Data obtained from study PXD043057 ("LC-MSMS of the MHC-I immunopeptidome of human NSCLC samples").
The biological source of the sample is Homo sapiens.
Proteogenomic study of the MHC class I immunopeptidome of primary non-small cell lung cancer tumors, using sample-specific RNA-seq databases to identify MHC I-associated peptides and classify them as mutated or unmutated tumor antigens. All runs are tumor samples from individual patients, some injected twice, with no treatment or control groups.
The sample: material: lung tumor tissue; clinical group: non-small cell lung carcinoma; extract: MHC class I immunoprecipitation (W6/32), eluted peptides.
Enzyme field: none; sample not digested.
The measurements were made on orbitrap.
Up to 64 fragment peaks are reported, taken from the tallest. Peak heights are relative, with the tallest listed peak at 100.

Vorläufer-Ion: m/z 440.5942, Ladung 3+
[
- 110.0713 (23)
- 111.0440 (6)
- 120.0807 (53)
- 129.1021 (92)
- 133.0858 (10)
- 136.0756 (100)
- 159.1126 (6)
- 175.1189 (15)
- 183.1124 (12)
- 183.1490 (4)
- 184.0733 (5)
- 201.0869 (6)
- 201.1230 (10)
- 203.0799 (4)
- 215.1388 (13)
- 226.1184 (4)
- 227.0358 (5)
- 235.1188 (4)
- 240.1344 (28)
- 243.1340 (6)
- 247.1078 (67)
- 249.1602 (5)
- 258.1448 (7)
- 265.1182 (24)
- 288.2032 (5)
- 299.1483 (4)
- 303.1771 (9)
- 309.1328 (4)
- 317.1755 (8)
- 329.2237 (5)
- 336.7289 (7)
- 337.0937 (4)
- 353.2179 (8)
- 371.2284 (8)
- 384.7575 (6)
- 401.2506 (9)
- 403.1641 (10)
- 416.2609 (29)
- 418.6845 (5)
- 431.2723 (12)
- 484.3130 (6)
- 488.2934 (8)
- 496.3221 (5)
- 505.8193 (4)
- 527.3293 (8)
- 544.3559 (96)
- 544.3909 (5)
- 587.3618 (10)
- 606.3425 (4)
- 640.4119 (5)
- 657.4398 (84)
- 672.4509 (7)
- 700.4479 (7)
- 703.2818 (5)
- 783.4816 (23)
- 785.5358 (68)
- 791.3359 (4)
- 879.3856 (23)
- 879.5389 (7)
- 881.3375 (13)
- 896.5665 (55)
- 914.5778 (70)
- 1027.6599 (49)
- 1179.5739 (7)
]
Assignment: EYLEKIKQRL
Estimated probability: 0.99
Modified residues: none
Elemental formula: C60H102N16O17
Calculated monoisotopic mass: 1318.7609 Da
Mass error: -0.1 ppm
Backbone bonds with an ion: 7 of 9
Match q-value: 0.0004
Protein match: Histone deacetylase 1 (HDAC1, Q13547)
Precursor neutral mass: 1318.761 Da
Order not shown by the fragments: E1-Y2, R9-L10
Annotated peaks: 136.0756 is imm. Y, 544.3559 is y4, 657.4398 is y5, 914.5778 is y7, 785.5358 is y6, 896.5665 is y7-H2O, 1027.6599 is y8, 416.2609 is y3, 240.1344 is internal EK-H2O, 265.1182 is a2, 215.1388 is internal LE-CO, 371.2284 is internal LEK, 527.3293 is y4-NH3, 353.2179 is internal LEK-H2O, 258.1448 is internal EK, 243.1340 is internal LE, 384.7575 is y6-NH3^2, 484.3130 is internal LEKI, 329.2237 is y5^2, 288.2032 is y2, 640.4119 is y5-NH3, 505.8193 is y8-NH3^2
Likely co-fragmented peptide: EVFNELVGKQR, charge 3, m/z 440.24; its peaks: 175.1189 is y1, 303.1771 is y2, 431.2723 is y3, 488.2934 is y4, 587.3618 is y5, 700.4479 is y6